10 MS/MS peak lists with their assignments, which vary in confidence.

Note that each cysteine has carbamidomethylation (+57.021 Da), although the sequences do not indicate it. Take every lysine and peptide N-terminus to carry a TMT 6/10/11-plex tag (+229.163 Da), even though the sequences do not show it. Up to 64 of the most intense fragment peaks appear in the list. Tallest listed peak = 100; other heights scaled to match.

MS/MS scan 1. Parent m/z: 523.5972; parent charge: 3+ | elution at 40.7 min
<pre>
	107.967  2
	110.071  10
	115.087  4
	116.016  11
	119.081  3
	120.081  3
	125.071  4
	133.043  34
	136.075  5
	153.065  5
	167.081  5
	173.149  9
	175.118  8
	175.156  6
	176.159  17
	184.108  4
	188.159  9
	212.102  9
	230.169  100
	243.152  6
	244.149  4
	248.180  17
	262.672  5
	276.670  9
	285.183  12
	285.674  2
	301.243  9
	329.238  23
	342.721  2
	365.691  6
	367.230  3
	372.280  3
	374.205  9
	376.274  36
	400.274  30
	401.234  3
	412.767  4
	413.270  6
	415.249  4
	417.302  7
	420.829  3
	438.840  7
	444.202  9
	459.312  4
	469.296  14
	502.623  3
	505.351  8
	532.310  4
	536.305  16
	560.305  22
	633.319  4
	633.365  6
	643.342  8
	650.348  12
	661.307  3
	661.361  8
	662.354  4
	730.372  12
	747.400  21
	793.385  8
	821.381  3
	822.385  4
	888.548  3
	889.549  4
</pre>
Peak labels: y1 +K at 376.27 | y2 +C at 536.31 | y3 +N at 650.35 | y4 +P at 747.40 | y4^2 at 374.21 | b1 +V at 329.24 | b2 +A at 400.27 | b3 +C at 560.31 | b5 +TC at 821.38 | y3-NH3 at 633.32 | y4-NH3 at 730.37 | y4-NH3^2 at 365.69 | b4-H2O at 643.34 | a1 at 301.24 | a2 at 372.28 | a3 at 532.31 | a5 at 793.39 | immonium C(cam) at 133.04 | cleaved tag at 230.17 | b5 13C at 822.39
Candidate peptides:
* VACTCPNCK at M+1 (0.99)
Matched intensity: 57%
Backbone bonds with an ion: 7 of 8
Observed mass: 1567.770 Da (M+1 peak)
Order taken from the database: T4-C5

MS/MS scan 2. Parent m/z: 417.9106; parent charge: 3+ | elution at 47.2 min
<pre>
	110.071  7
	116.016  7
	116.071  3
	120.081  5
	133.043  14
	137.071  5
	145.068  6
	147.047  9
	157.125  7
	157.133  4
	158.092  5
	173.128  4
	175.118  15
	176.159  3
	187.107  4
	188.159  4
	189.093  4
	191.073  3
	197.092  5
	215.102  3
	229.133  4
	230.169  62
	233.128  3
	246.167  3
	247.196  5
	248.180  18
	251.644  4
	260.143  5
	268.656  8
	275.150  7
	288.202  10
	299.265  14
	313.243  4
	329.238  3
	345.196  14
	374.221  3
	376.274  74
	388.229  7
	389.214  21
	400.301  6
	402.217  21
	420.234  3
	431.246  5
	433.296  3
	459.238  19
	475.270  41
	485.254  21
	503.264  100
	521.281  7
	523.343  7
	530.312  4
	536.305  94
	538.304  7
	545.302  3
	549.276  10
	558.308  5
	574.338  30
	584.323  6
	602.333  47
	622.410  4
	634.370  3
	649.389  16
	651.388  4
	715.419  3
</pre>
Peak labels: y1 +K at 376.27 | y2 +C at 536.31 | y2^2 at 268.66 | y3 +L at 649.39 | b1 +D at 345.20 | b2 +G at 402.22 | b3 +T at 503.26 | b4 +V at 602.33 | b5 +L at 715.42 | y2-NH3^2 at 260.14 | b3-H2O at 485.25 | b4-H2O at 584.32 | a2 at 374.22 | a3 at 475.27 | a4 at 574.34 | immonium C(cam) at 133.04 | cleaved tag at 230.17
Candidate peptides:
* DGTVLCK at M+1 (0.99)
Matched intensity: 65%
Backbone bonds with an ion: 6 of 6
Observed mass: 1250.710 Da (M+1 peak)
Order taken from the database: none

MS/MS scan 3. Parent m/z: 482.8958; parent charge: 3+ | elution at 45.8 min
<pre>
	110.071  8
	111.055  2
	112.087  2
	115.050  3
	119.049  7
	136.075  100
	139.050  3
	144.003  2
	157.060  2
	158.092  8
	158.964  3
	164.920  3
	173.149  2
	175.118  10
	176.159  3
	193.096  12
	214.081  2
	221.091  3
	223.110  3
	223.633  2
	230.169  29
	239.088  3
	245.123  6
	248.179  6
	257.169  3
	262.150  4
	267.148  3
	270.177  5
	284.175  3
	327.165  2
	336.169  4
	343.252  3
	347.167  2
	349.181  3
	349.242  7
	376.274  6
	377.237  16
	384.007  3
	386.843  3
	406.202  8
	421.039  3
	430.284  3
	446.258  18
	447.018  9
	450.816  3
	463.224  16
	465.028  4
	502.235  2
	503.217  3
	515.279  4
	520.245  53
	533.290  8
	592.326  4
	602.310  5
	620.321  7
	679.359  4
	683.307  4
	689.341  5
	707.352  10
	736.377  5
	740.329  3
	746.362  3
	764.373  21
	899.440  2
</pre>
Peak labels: y1 +R at 175.12 | y2 +S at 262.15 | y3 +S at 349.18 | y4 +G at 406.20 | y5 +G at 463.22 | y6 +G at 520.25 | y7 +Y at 683.31 | y8 +G at 740.33 | b1 +F at 377.24 | b2 +S[-18.0106] at 446.26 | b3 +S at 533.29 | b4 +S at 620.32 | b5 +S at 707.35 | b6 +G at 764.37 | y1-NH3 at 158.09 | y2-NH3 at 245.12 | y5-H2O^2 at 223.11 | y6-H2O at 502.24 | y6-NH3 at 503.22 | b3-H2O at 515.28 | b4-H2O at 602.31 | b5-H2O at 689.34 | b6-H2O at 746.36 | a1 at 349.24 | a4 at 592.33 | a5 at 679.36 | a6 at 736.38 | int(GG) at 115.05 | int(S[-18.0106]S-H2O) at 139.05 | int(S[-18.0106]S) at 157.06 | int(GY-CO) at 193.10 | int(GY) at 221.09 | immonium R-NH3 at 112.09 | immonium Y at 136.08 | cleaved tag at 230.17
Candidate peptides:
* FS[-18.0106]SSSGYGGGSSR (0.85)
* FSS[-18.0106]SSGYGGGSSR (0.05)
Same sequence; the site is what is uncertain.
Matched intensity: 80%
Backbone bonds with an ion: 12 of 12
Observed mass: 1445.666 Da
Order taken from the database: none

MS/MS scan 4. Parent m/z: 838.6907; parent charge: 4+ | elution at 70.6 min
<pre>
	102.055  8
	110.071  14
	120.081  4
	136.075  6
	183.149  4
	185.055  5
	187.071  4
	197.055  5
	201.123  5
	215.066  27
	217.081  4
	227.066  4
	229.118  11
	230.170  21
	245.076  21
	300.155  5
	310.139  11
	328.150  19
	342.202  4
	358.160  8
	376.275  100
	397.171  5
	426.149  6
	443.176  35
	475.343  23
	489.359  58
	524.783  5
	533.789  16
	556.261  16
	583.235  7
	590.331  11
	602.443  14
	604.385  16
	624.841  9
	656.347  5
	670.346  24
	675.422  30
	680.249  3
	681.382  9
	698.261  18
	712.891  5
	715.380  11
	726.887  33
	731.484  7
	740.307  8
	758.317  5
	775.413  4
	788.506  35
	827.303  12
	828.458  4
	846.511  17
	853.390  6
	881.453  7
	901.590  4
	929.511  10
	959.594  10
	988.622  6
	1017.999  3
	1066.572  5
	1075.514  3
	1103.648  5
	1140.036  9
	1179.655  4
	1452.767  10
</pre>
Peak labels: y1 +K at 376.28 | y2 +L at 489.36 | y3 +I at 602.44 | y4 +E at 731.48 | y5 +D at 846.51 | y6 +I at 959.59 | b5 at 715.38 | b6 +I at 828.46 | b7 +T at 929.51 | b8 +H at 1066.57 | b8^2 at 533.79 | b9 +I at 1179.66 | b9^2 at 590.33 | b10^2 +C at 670.35 | b11 +L at 1452.77 | b11^2 at 726.89 | b12^2 +P at 775.41 | b14^2 +PD at 881.45 | b17^2 +SGE at 1018.00 | b18^2 +D at 1075.51 | b19^2 +E at 1140.04 | b8-H2O^2 at 524.78 | int(GE) at 187.07 | int(LD-CO) at 201.12 | int(ED-CO) at 217.08 | int(ED-H2O) at 227.07 | int(LD) at 229.12 | int(ED) at 245.08 | int(PPD) at 310.14 | int(LDI) at 342.20 | int(DEI) at 358.16 | int(PPDS) at 397.17 | int(PPDSGE) at 583.24 | immonium E at 102.06 | immonium H at 110.07 | cleaved tag at 230.17
Candidate peptides:
* EAGLDITHICLPPDSGEDEIIDEILK at M+1 (0.99)
Matched intensity: 60%
Backbone bonds with an ion: 18 of 25
Observed mass: 3350.734 Da (M+1 peak)
Order taken from the database: E1-D5, P13-D14, S15-E17

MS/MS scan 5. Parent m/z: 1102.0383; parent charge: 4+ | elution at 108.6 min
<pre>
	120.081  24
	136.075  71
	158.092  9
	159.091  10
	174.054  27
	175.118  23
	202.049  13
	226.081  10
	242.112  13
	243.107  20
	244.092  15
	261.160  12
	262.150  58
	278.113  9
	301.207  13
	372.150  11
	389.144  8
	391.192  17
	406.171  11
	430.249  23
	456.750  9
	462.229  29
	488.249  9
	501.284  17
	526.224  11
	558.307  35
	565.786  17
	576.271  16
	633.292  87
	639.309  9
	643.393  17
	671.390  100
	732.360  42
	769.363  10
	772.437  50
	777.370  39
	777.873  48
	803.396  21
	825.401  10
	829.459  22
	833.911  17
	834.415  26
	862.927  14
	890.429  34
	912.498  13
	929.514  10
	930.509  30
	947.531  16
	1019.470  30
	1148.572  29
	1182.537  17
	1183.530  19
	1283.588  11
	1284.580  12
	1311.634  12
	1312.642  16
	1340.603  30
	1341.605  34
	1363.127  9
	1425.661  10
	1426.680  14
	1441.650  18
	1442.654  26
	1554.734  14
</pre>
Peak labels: y1 +R at 175.12 | y2 +S at 262.15 | y3 +E at 391.19 | y10 at 1183.53 | y13^2 +ELQ at 777.37 | y23^2 at 1311.63 | y1-NH3 at 158.09 | immonium F at 120.08 | immonium Y at 136.08 | immonium W at 159.09 | y13^2 13C at 777.87
Candidate peptides:
* LDVAEFSIYWDVNCTLLGDLPQAELQEAM[+15.9949]ARSMESR at M+2 (0.25)
* LDVAEFSIYWDVNCTLLGDLPQAELQEAMARSM[+15.9949]ESR at M+2 (0.15)
* IM[+15.9949]QSQDFTDGSNTEDSNLRLFVSRDGSTTLSGIQLGNR (0.10)
Observed mass: 4404.124 Da (M+2 peak)

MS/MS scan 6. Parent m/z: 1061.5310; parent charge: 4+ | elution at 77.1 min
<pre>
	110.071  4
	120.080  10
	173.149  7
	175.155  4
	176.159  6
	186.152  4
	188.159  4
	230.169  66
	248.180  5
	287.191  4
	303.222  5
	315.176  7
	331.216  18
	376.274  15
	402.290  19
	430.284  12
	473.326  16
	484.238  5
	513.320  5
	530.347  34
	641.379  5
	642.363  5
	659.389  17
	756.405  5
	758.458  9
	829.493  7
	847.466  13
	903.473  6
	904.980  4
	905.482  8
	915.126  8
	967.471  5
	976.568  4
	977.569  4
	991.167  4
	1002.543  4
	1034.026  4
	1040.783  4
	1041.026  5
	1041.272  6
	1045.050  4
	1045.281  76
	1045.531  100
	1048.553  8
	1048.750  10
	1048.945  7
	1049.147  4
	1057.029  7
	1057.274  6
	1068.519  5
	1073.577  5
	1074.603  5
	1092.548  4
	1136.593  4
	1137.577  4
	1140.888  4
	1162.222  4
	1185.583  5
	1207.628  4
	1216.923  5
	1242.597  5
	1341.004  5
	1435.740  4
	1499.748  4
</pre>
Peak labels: y1 +K at 376.27 | y2 +P at 473.33 | y3 +G at 530.35 | y4 +E at 659.39 | y5 +V at 758.46 | y6 +A at 829.49 | y7 +F at 976.57 | y8 +C at 1136.59 | y9 +A at 1207.63 | y11^2 +KE at 847.47 | y12^2 +D at 904.98 | y18^3 at 915.13 | b1 +T at 331.22 | b2 +V at 430.28 | b6 at 967.47 | b8 +VA at 1137.58 | y3-NH3 at 513.32 | y4-H2O at 641.38 | y4-NH3 at 642.36 | b5-CH4SO at 756.41 | b6-CH4SO at 903.47 | b7-CH4SO at 1002.54 | b8-CH4SO at 1073.58 | a1 at 303.22 | a2 at 402.29 | immonium F at 120.08 | cleaved tag at 230.17 | y12^2 13C at 905.48 | y7 13C at 977.57
Candidate peptides:
* TVM[+15.9949]ENFVAFVDKCCAADDKEACFAVEGPK at M+2 (0.99)
Matched intensity: 48%
Backbone bonds with an ion: 16 of 28
Observed mass: 4242.095 Da (M+2 peak)
Order taken from the database: M3-F6, V7-A8, F9-D11, K12-D17, K19-E20

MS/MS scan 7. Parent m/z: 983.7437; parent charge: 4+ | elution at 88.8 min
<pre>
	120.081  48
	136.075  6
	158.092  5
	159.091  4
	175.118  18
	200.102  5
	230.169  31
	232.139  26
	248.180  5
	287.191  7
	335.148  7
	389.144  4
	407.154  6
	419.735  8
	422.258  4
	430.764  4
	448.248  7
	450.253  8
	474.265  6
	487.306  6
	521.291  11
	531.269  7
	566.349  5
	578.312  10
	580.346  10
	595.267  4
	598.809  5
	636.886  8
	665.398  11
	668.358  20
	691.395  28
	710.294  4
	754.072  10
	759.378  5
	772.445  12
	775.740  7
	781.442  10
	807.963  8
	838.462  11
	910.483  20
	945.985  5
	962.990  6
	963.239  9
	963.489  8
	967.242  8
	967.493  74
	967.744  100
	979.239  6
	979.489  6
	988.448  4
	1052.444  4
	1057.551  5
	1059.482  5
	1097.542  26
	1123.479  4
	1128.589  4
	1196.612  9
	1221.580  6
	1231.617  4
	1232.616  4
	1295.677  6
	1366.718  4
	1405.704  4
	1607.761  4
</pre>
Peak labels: y1 +R at 175.12 | y2 +G at 232.14 | y4 +IE at 474.27 | b1 +G at 287.19 | b2 +Y at 450.25 | b3 +A at 521.29 | b4 +F at 668.36 | b5 +I at 781.44 | b6 +E at 910.48 | b7 +F at 1057.55 | b8 +A at 1128.59 | y1-NH3 at 158.09 | a2 at 422.26 | prec-CH4SO^4 at 967.24 | immonium F at 120.08 | immonium Y at 136.08 | cleaved tag at 230.17 | prec-CH4SO^4 13C at 967.49 | prec-CH4SO^4 13C2 at 967.74
Candidate peptides:
* GYAFIEFASFEDAKEALNSCNKM[+15.9949]EIEGR at M+2 (0.80)
Observed mass: 3930.946 Da (M+2 peak)

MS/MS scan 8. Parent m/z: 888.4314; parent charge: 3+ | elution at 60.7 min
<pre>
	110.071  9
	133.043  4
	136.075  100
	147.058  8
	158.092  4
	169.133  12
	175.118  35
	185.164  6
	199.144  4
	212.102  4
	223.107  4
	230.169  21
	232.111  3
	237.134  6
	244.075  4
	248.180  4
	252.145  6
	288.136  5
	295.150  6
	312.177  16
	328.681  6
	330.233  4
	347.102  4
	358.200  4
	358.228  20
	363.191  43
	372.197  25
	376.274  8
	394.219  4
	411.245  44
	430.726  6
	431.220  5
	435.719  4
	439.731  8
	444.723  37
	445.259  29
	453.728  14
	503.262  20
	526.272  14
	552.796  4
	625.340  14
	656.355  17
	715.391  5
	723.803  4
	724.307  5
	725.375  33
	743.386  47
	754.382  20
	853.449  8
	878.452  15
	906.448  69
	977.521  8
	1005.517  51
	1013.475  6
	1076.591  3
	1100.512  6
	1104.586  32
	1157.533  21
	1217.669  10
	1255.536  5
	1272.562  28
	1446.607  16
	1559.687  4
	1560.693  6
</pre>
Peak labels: none
Candidate peptides: unidentified
Observed mass: 2662.272 Da

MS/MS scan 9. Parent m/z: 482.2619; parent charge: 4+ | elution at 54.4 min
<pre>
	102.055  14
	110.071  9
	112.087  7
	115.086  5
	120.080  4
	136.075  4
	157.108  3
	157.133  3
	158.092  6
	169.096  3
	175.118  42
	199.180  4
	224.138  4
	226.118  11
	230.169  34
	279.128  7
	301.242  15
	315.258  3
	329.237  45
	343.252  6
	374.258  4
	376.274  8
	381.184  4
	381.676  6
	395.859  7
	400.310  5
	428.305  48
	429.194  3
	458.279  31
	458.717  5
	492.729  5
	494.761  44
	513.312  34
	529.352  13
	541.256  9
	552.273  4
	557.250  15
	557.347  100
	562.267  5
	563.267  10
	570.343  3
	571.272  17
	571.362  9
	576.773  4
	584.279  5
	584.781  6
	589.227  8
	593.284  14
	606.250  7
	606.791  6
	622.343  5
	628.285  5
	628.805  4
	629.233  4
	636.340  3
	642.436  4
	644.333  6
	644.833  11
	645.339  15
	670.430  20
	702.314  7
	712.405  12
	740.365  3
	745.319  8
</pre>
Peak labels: y1 +R at 175.12 | y4 +PQL at 513.31 | y7^2 +HLD[+37.9469] at 458.72 | y10^2 +PAT at 593.28 | y10^3 at 395.86 | y11^2 +A at 628.81 | b1 +V at 329.24 | b2 +V at 428.31 | b3 +E at 557.35 | b4 +I at 670.43 | y1-H2O at 157.11 | y1-NH3 at 158.09 | y6-H2O^2 at 381.18 | y6-NH3^2 at 381.68 | y10-H2O^2 at 584.28 | a1 at 301.24 | a2 at 400.31 | a3 at 529.35 | a4 at 642.44 | int(AP) at 169.10 | int(PQ) at 226.12 | immonium E at 102.06 | immonium H at 110.07 | immonium R-NH3 at 112.09 | cleaved tag at 230.17 | y10-H2O^2 13C at 584.78
Candidate peptides:
* VVEIAPATHLDPQLR and a calcium ion in place of two protons (+37.947 Da), position not fixed by the fragments (0.90)
Observed mass: 1925.018 Da

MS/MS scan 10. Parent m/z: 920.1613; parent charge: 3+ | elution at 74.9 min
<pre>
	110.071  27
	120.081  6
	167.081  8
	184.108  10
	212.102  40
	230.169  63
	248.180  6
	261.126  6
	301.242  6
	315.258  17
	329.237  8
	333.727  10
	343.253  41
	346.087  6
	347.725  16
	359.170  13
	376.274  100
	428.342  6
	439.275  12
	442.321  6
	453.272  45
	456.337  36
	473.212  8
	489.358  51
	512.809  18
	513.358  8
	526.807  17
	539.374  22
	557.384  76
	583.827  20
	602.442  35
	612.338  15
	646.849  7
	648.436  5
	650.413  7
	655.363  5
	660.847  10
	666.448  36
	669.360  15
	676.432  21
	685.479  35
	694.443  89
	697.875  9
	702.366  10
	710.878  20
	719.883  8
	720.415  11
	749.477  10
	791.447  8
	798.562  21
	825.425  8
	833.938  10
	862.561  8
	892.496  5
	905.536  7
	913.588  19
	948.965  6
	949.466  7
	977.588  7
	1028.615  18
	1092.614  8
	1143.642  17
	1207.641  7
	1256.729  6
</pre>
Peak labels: y1 +K at 376.27 | y2 +I at 489.36 | y3 +L at 602.44 | y4 +M[+15.9949] at 749.48 | y5 +I at 862.56 | y6 +D at 977.59 | y7 +N[+0.9840] at 1092.61 | y8 +D at 1207.64 | b1 +I at 343.25 | b2 +I at 456.34 | b3 +T at 557.38 | b4 +H at 694.44 | b4^2 at 347.73 | b6 +PN at 905.54 | b6^2 at 453.27 | b7^2 +F at 526.81 | b8^2 +N at 583.83 | b9^2 +G at 612.34 | b10^2 +N at 669.36 | b11^2 +T at 719.88 | b13^2 +LD at 833.94 | b15^2 +N[+0.9840]D at 948.97 | y4-CH4SO at 685.48 | y5-CH4SO at 798.56 | y6-CH4SO at 913.59 | y7-CH4SO at 1028.62 | y8-CH4SO at 1143.64 | y9-CH4SO at 1256.73 | b3-H2O at 539.37 | b4-H2O at 676.43 | b10-NH3^2 at 660.85 | b11-H2O^2 at 710.88 | b13-NH3^2 at 825.43 | a1 at 315.26 | a2 at 428.34 | a4 at 666.45 | int(PN-CO) at 184.11 | int(PN) at 212.10 | int(IM[+15.9949]) at 261.13 | int(DN[+0.9840]D) at 346.09 | int(PNF) at 359.17 | int(PNFN) at 473.21 | immonium H at 110.07 | immonium F at 120.08 | cleaved tag at 230.17 | b15^2 13C at 949.47
Candidate peptides:
* IITHPNFNGNTLDN[+0.9840]DIM[+15.9949]LIK (0.99)
Matched intensity: 88%
Backbone bonds with an ion: 18 of 19
Observed mass: 2757.462 Da
Order taken from the database: P5-N6

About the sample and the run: Species of origin: Mus musculus. Sample conditions: material: CD4+ T cell blasts; extract: streptavidin affinity purification; mixed: p110δ-AviTag vs control pull-down, unstimulated vs TCR-stimulated. Digested with trypsin. Instrument = Q Exactive Plus; fragmentation = HCD.